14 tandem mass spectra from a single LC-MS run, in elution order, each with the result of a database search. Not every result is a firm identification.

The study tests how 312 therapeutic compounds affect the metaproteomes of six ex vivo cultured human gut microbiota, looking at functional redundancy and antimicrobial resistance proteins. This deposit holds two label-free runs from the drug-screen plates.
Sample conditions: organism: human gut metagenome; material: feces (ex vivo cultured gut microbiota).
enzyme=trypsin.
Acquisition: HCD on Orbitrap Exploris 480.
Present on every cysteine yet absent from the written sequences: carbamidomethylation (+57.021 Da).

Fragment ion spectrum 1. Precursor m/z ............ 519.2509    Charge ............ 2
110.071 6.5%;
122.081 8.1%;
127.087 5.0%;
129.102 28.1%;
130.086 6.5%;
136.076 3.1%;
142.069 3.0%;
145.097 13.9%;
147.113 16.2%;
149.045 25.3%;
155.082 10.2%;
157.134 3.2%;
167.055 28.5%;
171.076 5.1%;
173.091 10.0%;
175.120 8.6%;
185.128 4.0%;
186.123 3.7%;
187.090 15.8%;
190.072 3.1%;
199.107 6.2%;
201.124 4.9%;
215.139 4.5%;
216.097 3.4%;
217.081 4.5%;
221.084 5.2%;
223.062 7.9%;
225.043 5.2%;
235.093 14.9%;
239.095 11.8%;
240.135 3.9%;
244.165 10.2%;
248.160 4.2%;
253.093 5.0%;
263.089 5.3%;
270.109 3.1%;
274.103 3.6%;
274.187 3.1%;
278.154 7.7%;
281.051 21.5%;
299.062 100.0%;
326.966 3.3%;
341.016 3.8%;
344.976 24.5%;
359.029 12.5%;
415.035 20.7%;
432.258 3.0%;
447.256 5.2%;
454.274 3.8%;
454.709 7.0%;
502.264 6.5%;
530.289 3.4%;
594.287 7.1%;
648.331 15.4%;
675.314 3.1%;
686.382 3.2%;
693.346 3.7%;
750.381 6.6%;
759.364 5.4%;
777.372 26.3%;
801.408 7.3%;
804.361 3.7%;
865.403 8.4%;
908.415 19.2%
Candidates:
1. ATDGVM[+15.9949]AQTK [0.90]
PTMs: oxidation on M6
Peaks accounted for:
y1-H2O: 129.102
y1: 147.113
a2: 145.097
b2-H2O: 155.082
b2: 173.091
y8: 865.403
y8-CH4SO: 801.408
y5: 594.287
y7: 750.381
y1-NH3: 130.086
y4: 447.256
y2: 248.160
y6: 693.346
y5-CH4SO: 530.289
y7-CH4SO: 686.382
b3-H2O: 270.109

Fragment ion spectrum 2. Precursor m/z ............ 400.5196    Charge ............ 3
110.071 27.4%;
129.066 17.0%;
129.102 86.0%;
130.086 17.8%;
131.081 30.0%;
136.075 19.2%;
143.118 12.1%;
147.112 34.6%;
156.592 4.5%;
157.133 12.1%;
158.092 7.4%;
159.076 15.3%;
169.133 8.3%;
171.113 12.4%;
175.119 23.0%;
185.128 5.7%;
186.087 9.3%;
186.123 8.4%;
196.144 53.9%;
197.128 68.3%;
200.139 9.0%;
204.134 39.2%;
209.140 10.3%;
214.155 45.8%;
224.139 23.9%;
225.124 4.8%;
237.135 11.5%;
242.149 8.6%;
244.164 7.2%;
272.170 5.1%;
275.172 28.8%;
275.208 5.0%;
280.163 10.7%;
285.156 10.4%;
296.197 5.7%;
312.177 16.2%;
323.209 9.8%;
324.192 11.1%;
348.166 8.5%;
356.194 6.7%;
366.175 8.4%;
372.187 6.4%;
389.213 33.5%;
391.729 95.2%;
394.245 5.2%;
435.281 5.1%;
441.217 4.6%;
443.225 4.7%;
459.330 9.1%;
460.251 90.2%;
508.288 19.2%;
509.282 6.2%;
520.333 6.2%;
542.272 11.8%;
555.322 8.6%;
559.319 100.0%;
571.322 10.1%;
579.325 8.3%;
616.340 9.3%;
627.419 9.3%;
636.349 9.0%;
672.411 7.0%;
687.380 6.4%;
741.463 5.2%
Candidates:
1. HVEYETEHR [0.65]
Peaks accounted for:
H immonium: 110.071
y1: 175.119
Y immonium: 136.075
y2: 312.177
y4: 542.272
b2: 237.135
a2: 209.140
b3-H2O: 348.166
b3: 366.175
y1-NH3: 158.092
y3: 441.217
y2++: 156.592

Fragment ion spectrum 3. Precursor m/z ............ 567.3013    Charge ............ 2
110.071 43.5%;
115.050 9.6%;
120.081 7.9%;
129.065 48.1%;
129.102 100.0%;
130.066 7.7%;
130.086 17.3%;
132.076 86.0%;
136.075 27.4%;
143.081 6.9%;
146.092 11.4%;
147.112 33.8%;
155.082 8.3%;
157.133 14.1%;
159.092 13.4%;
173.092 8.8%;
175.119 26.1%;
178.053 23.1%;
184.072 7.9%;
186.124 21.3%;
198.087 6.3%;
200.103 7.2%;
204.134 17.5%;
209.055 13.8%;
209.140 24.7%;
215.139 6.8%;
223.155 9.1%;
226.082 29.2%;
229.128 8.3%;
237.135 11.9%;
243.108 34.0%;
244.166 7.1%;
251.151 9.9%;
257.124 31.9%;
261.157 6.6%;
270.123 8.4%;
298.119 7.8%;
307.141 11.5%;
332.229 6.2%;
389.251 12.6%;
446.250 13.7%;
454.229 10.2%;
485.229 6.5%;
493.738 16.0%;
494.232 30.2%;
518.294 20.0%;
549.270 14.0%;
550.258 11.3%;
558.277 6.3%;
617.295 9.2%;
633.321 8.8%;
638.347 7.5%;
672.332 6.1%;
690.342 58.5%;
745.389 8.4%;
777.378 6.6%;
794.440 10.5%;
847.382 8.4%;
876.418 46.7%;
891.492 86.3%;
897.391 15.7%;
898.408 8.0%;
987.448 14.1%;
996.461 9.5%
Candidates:
1. NQPGVEAYKK [0.75]
Peaks accounted for:
y1-H2O: 129.102
y8: 891.492
b2: 243.108
y1: 147.112
b2-NH3: 226.082
Y immonium: 136.075
y1-NH3: 130.086
y8++: 446.250
y7: 794.440
int PGVEA: 454.229
int PGVEAY: 617.295
y5: 638.347

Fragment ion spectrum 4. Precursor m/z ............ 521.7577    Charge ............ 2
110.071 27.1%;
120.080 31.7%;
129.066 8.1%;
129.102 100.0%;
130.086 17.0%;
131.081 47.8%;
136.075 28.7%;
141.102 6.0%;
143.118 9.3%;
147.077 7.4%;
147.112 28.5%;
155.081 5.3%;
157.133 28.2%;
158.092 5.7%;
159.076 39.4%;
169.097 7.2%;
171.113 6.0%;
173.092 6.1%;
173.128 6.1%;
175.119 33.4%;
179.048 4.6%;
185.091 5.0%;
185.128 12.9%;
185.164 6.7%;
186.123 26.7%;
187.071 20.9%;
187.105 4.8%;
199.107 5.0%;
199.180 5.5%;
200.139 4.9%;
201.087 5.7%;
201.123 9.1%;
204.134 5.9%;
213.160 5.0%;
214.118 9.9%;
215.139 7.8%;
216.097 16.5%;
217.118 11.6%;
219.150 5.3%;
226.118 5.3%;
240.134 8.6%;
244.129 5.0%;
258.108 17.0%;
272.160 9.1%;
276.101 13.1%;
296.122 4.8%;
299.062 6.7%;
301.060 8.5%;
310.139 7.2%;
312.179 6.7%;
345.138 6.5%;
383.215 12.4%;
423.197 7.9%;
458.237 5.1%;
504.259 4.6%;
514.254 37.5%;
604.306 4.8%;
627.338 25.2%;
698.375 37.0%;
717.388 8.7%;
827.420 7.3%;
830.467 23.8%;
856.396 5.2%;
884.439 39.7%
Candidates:
1. SAGEAIMAHR [0.99]
PTMs: none
Peaks accounted for:
a2: 131.081
y8: 884.439
b2: 159.076
y4: 514.254
y6: 698.375
y1: 175.119
H immonium: 110.071
y5: 627.338
int AGE: 258.108
b3: 216.097
y3: 383.215
y7: 827.420
y2: 312.179
b4: 345.138
y1-NH3: 158.092

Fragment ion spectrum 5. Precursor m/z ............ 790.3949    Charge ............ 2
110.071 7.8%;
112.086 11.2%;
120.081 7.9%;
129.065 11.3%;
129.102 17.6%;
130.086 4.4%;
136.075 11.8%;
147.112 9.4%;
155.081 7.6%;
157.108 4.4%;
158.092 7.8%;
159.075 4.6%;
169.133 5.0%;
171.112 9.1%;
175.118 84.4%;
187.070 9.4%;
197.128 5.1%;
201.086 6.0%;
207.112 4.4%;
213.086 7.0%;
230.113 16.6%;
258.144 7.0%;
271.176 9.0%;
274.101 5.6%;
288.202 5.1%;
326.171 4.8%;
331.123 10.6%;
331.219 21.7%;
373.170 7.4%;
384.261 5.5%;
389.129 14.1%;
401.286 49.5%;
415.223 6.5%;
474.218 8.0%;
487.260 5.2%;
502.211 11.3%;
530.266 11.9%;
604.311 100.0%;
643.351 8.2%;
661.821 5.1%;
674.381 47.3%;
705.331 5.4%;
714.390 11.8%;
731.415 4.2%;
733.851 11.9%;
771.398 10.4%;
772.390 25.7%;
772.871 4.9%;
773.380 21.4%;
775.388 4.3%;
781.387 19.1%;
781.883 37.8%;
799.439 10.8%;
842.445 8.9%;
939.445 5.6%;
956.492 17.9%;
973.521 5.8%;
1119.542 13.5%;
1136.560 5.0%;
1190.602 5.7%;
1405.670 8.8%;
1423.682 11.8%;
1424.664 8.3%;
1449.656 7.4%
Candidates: unassigned

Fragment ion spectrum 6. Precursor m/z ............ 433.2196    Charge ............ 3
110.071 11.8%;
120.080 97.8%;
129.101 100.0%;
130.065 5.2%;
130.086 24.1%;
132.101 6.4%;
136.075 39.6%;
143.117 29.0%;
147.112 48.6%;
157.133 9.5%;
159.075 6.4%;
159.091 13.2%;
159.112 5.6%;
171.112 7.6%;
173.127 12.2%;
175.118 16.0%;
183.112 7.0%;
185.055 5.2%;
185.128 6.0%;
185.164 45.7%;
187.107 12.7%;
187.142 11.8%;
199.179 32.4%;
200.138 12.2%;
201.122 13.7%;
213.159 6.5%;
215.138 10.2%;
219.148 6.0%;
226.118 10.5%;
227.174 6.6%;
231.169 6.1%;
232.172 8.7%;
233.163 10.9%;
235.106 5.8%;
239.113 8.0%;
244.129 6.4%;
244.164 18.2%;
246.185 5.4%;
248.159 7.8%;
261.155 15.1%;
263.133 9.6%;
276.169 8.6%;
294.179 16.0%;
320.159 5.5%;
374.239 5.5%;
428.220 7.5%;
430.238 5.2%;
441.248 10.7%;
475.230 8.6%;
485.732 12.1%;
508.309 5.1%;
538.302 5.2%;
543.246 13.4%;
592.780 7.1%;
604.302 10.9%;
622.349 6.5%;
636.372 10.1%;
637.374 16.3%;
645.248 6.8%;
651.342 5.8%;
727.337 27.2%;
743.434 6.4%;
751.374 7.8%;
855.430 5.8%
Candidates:
1. LVDDKGNDFFK [0.99]
PTMs: none
Peaks accounted for:
y1-H2O: 129.101
F immonium: 120.080
y1: 147.112
a2: 185.164
y6: 727.337
y1-NH3: 130.086
y2: 294.179
y9++: 543.246
y8++: 485.732
y3: 441.248
y2-H2O: 276.169
y7++: 428.220
y10++: 592.780
b2: 213.159
y7: 855.430

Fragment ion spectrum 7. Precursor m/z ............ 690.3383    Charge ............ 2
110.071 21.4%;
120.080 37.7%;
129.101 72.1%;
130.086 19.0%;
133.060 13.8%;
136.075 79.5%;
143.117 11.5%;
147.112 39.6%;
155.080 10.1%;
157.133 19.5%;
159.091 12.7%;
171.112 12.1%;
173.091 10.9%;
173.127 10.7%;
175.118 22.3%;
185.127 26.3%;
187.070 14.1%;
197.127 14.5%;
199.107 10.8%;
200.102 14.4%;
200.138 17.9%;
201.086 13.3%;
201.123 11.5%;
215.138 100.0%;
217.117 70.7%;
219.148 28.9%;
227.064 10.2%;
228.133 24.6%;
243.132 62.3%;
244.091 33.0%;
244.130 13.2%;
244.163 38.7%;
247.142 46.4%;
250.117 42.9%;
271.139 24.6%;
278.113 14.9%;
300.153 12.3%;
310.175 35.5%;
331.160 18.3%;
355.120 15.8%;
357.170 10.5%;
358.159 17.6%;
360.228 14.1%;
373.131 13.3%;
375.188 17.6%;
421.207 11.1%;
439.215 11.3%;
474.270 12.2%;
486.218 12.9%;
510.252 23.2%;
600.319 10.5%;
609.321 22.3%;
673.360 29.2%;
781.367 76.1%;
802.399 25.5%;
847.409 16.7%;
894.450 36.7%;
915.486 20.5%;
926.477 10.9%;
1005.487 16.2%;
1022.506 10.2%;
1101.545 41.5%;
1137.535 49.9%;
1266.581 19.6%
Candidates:
1. NYGELEGLQEAR picked at isotope +1 [0.80]
Peaks accounted for:
Y immonium: 136.075
a2: 250.117
y10: 1101.545
y6: 673.360
y7: 802.399
y1: 175.118
y8: 915.486
b2: 278.113

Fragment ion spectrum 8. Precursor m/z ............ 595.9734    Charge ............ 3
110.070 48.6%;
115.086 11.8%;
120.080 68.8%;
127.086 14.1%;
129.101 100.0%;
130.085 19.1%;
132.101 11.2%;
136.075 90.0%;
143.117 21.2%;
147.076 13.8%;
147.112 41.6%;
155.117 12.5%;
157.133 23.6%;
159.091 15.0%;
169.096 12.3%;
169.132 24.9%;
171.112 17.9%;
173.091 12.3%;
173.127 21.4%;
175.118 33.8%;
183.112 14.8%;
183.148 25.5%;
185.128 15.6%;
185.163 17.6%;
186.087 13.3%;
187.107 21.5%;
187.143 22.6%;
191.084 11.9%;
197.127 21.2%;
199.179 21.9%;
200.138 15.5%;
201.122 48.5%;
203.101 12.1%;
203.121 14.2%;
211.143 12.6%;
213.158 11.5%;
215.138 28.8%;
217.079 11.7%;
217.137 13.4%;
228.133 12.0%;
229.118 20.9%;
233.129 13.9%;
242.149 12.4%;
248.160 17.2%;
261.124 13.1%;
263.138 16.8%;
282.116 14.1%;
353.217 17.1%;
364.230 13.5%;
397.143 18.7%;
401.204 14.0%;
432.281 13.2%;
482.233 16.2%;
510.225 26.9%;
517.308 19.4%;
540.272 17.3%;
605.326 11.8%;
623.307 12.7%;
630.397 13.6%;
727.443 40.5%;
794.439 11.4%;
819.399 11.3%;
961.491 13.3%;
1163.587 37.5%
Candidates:
1. IDGSHLPYEENVALTK [0.85]
PTMs: none
Peaks accounted for:
y1-H2O: 129.101
Y immonium: 136.075
H immonium: 110.070
a2: 201.122
y1: 147.112
y10: 1163.587
b5: 510.225
b2: 229.118
y1-NH3: 130.085
int DGSH: 397.143
y2: 248.160
a5: 482.233
int GSH: 282.116
y4: 432.281
b6: 623.307

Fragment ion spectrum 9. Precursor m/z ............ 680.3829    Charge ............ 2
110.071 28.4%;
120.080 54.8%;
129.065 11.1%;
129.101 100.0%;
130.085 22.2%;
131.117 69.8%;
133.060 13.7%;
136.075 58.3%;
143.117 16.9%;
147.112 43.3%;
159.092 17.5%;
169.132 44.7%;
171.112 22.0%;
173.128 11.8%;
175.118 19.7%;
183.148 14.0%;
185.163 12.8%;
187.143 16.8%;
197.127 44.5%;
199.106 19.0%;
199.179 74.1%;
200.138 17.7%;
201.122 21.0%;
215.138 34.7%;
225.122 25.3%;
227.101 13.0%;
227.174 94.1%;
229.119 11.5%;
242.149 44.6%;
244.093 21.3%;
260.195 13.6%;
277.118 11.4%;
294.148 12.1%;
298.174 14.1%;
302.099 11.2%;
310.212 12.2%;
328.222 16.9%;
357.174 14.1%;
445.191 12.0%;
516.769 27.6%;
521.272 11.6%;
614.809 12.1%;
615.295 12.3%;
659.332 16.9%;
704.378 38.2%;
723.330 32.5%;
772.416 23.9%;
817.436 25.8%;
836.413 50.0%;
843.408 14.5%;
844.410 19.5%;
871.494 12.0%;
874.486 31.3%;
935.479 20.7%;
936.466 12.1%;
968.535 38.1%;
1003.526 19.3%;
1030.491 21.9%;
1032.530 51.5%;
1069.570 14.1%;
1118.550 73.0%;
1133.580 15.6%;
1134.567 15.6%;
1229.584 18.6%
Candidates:
1. ILTPVLSDVQM[+15.9949]K [0.99]
PTMs: oxidation on M11
Peaks accounted for:
y1-H2O: 129.101
b2: 227.174
a2: 199.179
y9: 1032.530
y7: 836.413
y1: 147.112
y9-CH4SO: 968.535
y6: 723.330
y9++: 516.769
y7-CH4SO: 772.416
y1-NH3: 130.085
y8: 935.479
y6-CH4SO: 659.332
b3: 328.222
y10: 1133.580
int TPV: 298.174
b3-H2O: 310.212
y2: 294.148
y4: 521.272
y2-NH3: 277.118

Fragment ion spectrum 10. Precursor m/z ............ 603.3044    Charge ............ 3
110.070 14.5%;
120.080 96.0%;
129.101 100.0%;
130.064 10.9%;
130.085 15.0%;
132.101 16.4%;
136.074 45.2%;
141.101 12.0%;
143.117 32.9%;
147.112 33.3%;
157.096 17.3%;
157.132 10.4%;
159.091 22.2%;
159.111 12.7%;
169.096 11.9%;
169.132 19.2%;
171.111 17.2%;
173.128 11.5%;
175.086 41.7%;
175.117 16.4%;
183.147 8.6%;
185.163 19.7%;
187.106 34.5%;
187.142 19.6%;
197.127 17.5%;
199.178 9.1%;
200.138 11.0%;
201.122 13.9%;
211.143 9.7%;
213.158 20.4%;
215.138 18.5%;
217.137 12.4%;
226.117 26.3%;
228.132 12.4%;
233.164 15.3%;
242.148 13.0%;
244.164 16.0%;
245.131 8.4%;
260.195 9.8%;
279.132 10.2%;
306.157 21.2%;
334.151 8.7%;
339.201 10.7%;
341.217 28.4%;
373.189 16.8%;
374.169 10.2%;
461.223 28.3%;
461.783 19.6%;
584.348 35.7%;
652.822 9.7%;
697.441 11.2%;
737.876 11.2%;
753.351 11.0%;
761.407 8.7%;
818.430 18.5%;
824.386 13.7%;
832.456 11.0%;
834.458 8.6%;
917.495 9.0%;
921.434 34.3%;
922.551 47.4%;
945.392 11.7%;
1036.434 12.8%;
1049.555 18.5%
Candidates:
1. FWGLGGDGTVGANKN[+0.9840]SVK [0.45]
2. FWGLGGDGTVGAN[+0.9840]KNSVK [0.40]
Peaks accounted for (first sequence):
y1-H2O: 129.101
F immonium: 120.080
y1: 147.112
W immonium: 159.091
a2: 306.157
y8: 818.430
y1-NH3: 130.085
y16++: 737.876
y14++: 652.822
y9: 917.495
y7: 761.407
b2: 334.151

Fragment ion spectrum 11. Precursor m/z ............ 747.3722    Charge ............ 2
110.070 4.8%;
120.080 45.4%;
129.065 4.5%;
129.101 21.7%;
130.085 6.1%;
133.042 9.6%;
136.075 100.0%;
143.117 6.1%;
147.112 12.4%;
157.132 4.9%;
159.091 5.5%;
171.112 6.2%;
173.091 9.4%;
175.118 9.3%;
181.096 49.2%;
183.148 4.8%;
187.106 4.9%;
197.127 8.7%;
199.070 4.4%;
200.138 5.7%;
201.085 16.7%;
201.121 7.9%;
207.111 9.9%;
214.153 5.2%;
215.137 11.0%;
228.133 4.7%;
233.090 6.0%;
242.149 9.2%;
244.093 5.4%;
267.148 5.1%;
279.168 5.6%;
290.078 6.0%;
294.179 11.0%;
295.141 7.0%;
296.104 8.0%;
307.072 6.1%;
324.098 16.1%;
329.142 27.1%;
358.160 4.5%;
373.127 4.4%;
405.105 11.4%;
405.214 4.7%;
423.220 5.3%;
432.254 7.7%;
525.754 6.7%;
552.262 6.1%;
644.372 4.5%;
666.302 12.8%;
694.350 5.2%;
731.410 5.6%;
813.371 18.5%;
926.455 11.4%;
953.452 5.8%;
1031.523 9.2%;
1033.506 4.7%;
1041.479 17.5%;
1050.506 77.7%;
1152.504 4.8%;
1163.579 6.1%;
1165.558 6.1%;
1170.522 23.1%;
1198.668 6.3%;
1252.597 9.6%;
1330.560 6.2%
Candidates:
1. AGLSDPNRPYGSFL [0.55]
2. QLEEEELLSEFK [0.05]
Peaks accounted for (first sequence):
Y immonium: 136.075
F immonium: 120.080
y11: 1252.597
b3: 242.149
y10: 1165.558
y2: 279.168
y4: 423.220
a3: 214.153
y4-H2O: 405.214
y9-NH3: 1033.506
b2: 129.065

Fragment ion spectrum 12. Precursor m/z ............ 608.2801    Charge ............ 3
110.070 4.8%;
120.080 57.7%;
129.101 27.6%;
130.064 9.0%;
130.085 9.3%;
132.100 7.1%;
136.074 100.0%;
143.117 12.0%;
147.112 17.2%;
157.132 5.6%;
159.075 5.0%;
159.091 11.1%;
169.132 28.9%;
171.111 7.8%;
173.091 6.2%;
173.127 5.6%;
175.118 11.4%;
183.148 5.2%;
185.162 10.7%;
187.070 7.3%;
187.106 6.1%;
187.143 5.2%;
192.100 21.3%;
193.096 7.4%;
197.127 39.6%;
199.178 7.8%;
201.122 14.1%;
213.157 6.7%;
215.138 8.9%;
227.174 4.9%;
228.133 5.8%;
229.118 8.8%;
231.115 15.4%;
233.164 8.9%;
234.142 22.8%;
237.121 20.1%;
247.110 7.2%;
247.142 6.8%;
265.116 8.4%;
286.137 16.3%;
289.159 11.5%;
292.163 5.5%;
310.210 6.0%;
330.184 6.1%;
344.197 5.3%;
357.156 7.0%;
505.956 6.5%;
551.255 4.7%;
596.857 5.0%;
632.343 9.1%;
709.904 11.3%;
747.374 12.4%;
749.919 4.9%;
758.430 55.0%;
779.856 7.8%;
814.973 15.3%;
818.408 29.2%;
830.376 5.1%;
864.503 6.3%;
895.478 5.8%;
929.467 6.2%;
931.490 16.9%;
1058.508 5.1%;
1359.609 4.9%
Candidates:
1. YTAQDWEGFQELVSK with a sodium ion in place of a proton (+21.982 Da); the site is not settled [0.40]
Peaks accounted for:
Y immonium: 136.074
F immonium: 120.080
y1-H2O: 129.101
y2: 234.142
a2: 237.121
y1: 147.112
W immonium: 159.091
y1-NH3: 130.085
y4-NH3++: 215.138
b2: 265.116
y13++: 779.856
y14++: 830.376
y9: 1058.508
y11: 1359.609

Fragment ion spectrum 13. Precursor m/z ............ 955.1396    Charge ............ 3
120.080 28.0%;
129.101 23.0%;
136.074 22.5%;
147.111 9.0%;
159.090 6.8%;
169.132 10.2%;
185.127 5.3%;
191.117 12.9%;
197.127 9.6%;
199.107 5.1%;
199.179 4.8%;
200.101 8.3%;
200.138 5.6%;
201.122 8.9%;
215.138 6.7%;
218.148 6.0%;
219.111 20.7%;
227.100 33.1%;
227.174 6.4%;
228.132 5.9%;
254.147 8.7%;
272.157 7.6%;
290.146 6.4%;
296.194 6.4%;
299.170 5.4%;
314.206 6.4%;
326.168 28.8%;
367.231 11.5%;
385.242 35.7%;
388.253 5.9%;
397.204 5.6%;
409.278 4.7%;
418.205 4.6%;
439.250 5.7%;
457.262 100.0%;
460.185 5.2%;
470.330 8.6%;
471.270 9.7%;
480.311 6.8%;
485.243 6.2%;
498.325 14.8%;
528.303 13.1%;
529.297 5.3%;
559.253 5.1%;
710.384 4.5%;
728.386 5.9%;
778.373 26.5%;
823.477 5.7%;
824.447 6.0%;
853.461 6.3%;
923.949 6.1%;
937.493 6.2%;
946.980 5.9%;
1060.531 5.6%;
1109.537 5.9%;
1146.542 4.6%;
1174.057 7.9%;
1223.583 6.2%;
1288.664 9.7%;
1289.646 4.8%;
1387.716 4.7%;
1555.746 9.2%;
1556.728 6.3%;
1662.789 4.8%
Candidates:
1. AFAQVEGNTVALCDIKQEWAEN[+0.9840]GLAK [0.80]
Peaks accounted for:
int TVAL: 385.242
F immonium: 120.080
y1-H2O: 129.101
b2: 219.111
a2: 191.117
y1: 147.111
y2-NH3: 201.122
int TVA-H2O: 254.147
y21++: 1174.057
int TVA: 272.157
W immonium: 159.090
b3: 290.146
y3-NH3: 314.206
y22++: 1223.583
y16++: 923.949
y2: 218.148
y4: 388.253
y20++: 1109.537
y2-H2O: 200.138
int AQV: 299.170
int ALCD: 460.185
y14: 1662.789
y12: 1387.716
b4: 418.205
y10: 1146.542

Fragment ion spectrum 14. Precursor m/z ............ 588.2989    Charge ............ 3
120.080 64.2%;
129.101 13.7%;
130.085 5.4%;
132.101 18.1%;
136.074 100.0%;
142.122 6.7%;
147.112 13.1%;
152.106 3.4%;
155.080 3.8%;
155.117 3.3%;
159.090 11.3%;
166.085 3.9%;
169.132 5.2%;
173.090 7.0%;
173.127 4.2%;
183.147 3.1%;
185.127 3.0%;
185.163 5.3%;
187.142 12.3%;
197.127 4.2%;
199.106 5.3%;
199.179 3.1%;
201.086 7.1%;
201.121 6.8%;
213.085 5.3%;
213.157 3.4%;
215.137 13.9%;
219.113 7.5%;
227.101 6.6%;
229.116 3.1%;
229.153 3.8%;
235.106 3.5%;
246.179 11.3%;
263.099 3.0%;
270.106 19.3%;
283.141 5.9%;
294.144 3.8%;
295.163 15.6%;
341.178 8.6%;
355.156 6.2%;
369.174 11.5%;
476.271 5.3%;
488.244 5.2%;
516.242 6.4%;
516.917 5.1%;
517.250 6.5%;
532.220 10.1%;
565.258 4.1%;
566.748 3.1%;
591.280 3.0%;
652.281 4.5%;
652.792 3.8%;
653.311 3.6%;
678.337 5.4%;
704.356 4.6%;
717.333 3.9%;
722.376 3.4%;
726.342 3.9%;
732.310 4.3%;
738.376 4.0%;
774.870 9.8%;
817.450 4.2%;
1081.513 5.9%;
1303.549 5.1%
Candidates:
1. LTPEQIAEAALQDDVK, carrying a sodium ion in place of a proton (+21.982 Da) at an undetermined site [0.40]
Peaks accounted for:
b2: 215.137
y1-H2O: 129.101
y1: 147.112
a2: 187.142
y2: 246.179
y14++: 774.870
y14+++ M+1: 517.250
y10: 1081.513
y1-NH3: 130.085
y14+++: 516.917
b2-H2O: 197.127
y13++: 726.342
y2-NH3: 229.153
y12-NH3++: 653.311